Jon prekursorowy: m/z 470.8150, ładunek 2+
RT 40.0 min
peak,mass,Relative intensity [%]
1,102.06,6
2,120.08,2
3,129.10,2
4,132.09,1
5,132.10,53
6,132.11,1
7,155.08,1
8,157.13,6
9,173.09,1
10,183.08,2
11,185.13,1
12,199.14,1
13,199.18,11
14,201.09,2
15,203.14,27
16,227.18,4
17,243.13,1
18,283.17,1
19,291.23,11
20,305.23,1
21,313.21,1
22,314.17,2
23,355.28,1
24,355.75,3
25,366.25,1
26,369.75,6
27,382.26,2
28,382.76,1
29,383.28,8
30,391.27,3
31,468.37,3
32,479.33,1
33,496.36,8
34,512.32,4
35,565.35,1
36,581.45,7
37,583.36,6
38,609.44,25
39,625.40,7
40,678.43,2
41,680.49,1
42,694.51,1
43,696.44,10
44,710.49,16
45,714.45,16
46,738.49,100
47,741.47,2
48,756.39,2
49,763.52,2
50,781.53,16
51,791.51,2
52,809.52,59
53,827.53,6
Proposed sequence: LIRLLEAL
Reliability: 99%
Modifications: none
Mass error: +4.0 ppm
Matched intensity: 87%
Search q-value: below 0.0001
Protein match: NAD(P)H dehydrogenase (Quinone) (Amuc_1809, B2UN16)
Protein positions: 178-185
Organism: Akkermansia muciniphila
Observed mass: 939.615 Da
Order not shown by the fragments: none
Fragment annotation: {"imm. E": 102.06, "y_1": 132.10, "int(EA-CO)": 173.09, "int(EA-H2O)": 183.08, "y_2-H2O": 185.13, "a_2": 199.18, "int(EA)": 201.09, "y_2": 203.14, "b_2": 227.18, "int(LE)": 243.13, "b_5^2": 305.23, "y_3-H2O": 314.17, "a_3": 355.28, "b_3-NH3": 366.25, "b_6^2": 369.75, "b_3": 383.28, "a_4": 468.37, "b_4-NH3": 479.33, "b_4": 496.36, "int(RLLE)": 512.32, "a_5": 581.45, "b_5": 609.44, "y_6-H2O": 696.44, "a_6": 710.49, "y_6": 714.45, "b_6": 738.49, "a_7": 781.53, "b_7-H2O": 791.51, "b_7": 809.52, "y_7": 827.53}

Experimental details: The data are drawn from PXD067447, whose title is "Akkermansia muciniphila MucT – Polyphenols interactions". Sample organism: Akkermansia muciniphila ATCC BAA-835. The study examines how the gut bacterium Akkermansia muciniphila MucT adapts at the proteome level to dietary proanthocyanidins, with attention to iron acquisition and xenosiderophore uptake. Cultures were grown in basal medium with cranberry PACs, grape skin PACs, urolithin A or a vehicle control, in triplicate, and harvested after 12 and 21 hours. Peptides were generated by digestion with trypsin. Recorded with HCD fragmentation (instrument: Orbitrap Exploris 480).